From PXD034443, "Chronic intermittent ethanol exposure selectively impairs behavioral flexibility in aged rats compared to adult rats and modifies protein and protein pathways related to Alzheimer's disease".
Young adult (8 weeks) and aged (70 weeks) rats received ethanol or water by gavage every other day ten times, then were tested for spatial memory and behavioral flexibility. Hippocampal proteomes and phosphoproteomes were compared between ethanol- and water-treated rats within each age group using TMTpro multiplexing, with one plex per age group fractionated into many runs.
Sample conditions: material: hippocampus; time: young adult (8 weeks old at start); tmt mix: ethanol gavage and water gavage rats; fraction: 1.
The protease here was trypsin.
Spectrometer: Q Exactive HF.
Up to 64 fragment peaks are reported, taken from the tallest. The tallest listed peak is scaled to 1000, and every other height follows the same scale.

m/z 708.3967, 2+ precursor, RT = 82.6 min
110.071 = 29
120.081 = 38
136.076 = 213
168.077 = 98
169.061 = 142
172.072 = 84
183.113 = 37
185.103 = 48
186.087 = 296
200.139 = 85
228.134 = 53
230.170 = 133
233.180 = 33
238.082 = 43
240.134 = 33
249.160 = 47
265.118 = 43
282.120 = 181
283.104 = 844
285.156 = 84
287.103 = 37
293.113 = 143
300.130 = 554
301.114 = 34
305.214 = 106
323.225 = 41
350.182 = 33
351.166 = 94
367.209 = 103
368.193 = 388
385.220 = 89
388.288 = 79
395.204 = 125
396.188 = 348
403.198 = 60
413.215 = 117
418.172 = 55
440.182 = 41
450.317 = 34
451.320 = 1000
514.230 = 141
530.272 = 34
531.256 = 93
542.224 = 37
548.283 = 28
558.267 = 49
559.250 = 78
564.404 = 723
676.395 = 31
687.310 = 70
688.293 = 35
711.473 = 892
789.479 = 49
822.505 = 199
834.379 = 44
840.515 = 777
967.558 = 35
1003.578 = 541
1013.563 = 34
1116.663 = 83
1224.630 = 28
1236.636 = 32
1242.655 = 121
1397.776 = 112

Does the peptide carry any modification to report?
Yes. To report: a TMTpro tag on K9.

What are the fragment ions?
451.32: y1
564.40: y2
711.47: y3
840.52: y4
1003.58: y5
1116.66: y6
186.09: b2
300.13: b3
413.22: b4
822.51: y4-18
168.08: b2-18
169.06: b2-17
282.12: b3-18
283.10: b3-17
395.20: b4-18
396.19: b4-17
558.27: b5-18
559.25: b5-17
687.31: b6-18
688.29: b6-17
834.38: b7-18
385.22: a4
172.07: int(GN)
200.14: int(NL-28)
228.13: int(NL)
265.12: int(YE-28)
285.16: int(GNL)
293.11: int(YE)
440.18: int(YEF)
120.08: F immonium
136.08: Y immonium
305.21: tag ion

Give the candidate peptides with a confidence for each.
{"QGNLYEFLK[TMTpro]": "firm, 99%"}

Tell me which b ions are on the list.
b2, b3 and b4.

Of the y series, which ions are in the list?
y1, y2, y3, y4, y5 and y6.

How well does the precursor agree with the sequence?
The deviation from the calculated m/z of 708.3963 is +0.5 ppm.